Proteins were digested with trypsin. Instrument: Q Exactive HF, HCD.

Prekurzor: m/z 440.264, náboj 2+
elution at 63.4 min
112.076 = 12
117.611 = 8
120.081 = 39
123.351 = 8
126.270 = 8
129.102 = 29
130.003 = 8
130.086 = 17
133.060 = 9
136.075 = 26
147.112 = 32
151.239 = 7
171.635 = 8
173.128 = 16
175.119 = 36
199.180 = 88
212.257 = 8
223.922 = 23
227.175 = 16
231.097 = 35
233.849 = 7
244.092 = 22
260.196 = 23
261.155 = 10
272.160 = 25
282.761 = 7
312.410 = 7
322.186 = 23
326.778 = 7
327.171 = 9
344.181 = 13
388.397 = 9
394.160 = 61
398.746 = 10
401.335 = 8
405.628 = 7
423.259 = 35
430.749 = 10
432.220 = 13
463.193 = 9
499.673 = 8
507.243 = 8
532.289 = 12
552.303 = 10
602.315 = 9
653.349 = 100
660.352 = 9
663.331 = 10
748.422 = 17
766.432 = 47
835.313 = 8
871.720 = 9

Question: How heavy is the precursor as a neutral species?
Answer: By the relation M = (m/z − 1.00728) × 2, M is 878.513 Da.

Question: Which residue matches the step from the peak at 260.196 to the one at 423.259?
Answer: That is a gap of 163.063, so it matches tyrosine (Y) (residue mass 163.063).

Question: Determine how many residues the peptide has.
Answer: The peptide has 7 residues.

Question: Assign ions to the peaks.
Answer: y1-H2O (129.102); y1-NH3 (130.086); imm(Y) (136.075); y1 (147.112); a2 (199.180); b2 (227.175); int. TE (231.097); y2 (260.196); int. LTE (344.181); int. TEY (394.160); y3 (423.259); int. LTEY (507.243); y4 (552.303); b5-H2O (602.315); y5 (653.349); y6-H2O (748.422); y6 (766.432)

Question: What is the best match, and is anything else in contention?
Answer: ILTEYLK (confidence 99%)

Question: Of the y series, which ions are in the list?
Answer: y1, y2, y3, y4, y5 and y6.

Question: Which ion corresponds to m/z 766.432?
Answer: The identity of the m/z 766.432 peak is y6: the last 6 residues (LTEYLK), charge 1+.

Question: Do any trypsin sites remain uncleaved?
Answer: There are none.

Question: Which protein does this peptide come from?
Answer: Uncharacterized protein (At2g21385, A0A654EUS8, Arabidopsis thaliana), residues 309 to 315; it is shared, with other genes numbering 2.